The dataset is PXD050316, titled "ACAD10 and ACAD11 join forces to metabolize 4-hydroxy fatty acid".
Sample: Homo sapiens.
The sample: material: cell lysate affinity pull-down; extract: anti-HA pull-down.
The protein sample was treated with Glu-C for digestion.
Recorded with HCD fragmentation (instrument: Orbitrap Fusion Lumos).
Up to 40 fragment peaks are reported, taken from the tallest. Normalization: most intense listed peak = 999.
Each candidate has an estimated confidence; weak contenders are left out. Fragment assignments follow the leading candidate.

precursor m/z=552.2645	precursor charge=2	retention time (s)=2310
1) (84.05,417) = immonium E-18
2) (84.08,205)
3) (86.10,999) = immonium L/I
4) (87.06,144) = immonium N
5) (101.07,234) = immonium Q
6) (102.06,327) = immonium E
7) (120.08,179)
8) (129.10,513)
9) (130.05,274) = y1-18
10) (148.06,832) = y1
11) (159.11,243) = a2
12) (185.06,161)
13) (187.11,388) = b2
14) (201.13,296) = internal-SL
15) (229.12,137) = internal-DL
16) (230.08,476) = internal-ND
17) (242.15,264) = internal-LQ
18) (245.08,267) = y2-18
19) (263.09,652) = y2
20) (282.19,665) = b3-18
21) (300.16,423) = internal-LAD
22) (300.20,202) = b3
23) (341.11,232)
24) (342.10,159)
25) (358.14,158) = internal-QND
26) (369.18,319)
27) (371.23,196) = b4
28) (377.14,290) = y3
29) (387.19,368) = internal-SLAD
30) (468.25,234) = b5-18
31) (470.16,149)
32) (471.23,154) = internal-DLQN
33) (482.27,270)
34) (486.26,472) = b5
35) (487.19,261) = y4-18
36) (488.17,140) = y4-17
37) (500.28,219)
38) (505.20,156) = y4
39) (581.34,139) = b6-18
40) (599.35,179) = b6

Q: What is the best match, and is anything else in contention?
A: VSLADLQNDE
How sure: almost certain